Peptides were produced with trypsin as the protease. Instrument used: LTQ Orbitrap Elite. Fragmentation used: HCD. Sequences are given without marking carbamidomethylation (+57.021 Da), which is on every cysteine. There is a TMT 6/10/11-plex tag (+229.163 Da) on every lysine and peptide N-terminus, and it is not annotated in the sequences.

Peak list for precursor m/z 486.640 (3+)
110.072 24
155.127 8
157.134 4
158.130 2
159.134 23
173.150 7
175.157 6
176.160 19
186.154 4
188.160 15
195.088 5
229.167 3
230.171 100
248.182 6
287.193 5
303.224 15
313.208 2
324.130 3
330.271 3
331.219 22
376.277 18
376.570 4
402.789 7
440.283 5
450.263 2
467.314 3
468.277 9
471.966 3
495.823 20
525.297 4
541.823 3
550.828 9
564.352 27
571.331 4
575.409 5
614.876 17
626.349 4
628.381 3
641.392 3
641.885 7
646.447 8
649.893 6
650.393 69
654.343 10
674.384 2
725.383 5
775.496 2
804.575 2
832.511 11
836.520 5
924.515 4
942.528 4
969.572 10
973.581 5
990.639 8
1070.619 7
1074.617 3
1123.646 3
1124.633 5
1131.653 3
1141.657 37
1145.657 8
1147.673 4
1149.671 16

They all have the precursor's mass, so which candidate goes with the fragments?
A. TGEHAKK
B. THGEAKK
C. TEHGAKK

The answer is B. Matches (b and y ions) = 8 for A, 13 for B and 8 for C.

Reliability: confident
Ion assignments: y1 = 376.277, y3 = 804.575, y3^2+ = 402.789, y4^2+ = 467.314, y5 = 990.639, y5^2+ = 495.823, y6^2+ = 564.352, y6^3+ = 376.570, b1 = 331.219, b2 = 468.277, b3 = 525.297, b4 = 654.343, b5 = 725.383, b6^2+ = 541.823, b2-H2O = 450.263, a1 = 303.224, a2 = 440.283, a4 = 626.349, int. HGE = 324.130, immonium H = 110.072, cleaved tag = 230.171